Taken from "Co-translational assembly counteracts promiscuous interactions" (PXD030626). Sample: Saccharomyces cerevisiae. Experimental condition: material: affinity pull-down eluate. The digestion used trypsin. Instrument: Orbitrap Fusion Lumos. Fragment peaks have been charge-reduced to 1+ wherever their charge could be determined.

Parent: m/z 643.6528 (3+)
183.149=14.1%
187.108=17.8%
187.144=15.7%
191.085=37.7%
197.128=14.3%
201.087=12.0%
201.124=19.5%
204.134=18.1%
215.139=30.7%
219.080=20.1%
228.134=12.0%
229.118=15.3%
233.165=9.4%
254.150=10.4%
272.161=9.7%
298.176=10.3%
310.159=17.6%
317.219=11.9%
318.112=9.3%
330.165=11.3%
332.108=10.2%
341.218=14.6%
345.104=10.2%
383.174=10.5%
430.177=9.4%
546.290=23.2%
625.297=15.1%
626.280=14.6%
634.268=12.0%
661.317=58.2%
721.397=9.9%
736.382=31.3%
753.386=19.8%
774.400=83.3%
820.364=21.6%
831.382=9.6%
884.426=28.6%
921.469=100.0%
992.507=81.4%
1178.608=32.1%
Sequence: SMASAFGVSVAFLDNDLGK, 99%
PTMs: none
Molecular formula: C85H133N21O28S
Theoretical neutral mass: 1927.9350 Da
Mass error: +0.8 ppm
Matched intensity: 63%
Cleavages seen: 9 of 18
Protein match: 26S proteasome regulatory subunit RPN7 (RPN7, Q06103)
Peaks accounted for: y2-NH3 = 187.108, a2 = 191.085, LD-CO internal = 201.124, y2 = 204.134, b2 = 219.080, LD internal = 229.118, y3 = 317.219, DND internal = 345.104, b5-H2O = 430.177, y5 = 546.290, b7-H2O = 634.268, y6 = 661.317, y7 = 774.400, b9-H2O = 820.364, y8 = 921.469, y9 = 992.507, y11 = 1178.608